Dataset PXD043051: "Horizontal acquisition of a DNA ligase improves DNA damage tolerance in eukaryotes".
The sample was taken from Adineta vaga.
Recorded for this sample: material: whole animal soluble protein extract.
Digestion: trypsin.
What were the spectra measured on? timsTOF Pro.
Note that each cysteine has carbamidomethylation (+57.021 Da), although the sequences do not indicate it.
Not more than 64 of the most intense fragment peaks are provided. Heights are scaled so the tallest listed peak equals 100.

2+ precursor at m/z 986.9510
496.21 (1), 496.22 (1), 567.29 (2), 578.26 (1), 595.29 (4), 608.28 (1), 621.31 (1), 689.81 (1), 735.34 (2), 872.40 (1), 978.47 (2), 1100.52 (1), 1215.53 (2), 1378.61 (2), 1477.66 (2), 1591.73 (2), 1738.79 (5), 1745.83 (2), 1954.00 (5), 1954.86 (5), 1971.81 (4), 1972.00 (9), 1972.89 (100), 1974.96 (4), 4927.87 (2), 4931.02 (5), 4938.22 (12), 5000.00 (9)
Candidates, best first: {"YAFNVYDLDHNSMIDR": 0.90}
Modifications: none; Elemental formula: C87H125N23O28S; Mass error: +4.5 ppm; Intensity explained: 68%; Backbone bonds with an ion: 9 of 15; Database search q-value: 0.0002; Residues whose order the peaks leave open: Y1-A2, L8-D9, S12-R16
Peaks accounted for:
496.22  b4
567.29  a5
578.26  b5-NH3
595.29  b5
608.28  y10^2
621.31  y5
689.81  y11^2
735.34  y6
872.40  y7
1100.52  y9
1215.53  y10
1378.61  y11
1477.66  y12
1591.73  y13
1738.79  y14
1972.89  p